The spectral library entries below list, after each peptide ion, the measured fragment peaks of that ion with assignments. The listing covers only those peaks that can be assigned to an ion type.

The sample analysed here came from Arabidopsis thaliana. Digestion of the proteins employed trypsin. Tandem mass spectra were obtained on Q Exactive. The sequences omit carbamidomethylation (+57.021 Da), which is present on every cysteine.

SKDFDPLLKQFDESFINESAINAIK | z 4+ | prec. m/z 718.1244
(959.520,100)(y9) (716.431,61)(y7) (899.446,52)(b15(2+)) (593.261,46)(b5) (916.486,43)(b8) (816.905,40)(b14-18(2+))
(845.475,38)(y8) (942.494,33)(y9-17) (826.412,30)(b14(2+) isotope) (629.401,23)(y6) (955.984,19)(b16(2+)) (782.392,19)(b13(2+))
(1072.606,18)(y10) (825.910,17)(b14(2+)) (890.936,15)(b15-17(2+)) (803.401,14)(b7) (660.358,12)(b11(2+)) (1044.580,7)(b9)
How sure: confident

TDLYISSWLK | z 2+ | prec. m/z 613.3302
(896.492,100)(y7) (733.429,87)(y6) (620.344,55)(y5) (1009.581,47)(y8) (533.310,18)(y4)
How sure: confident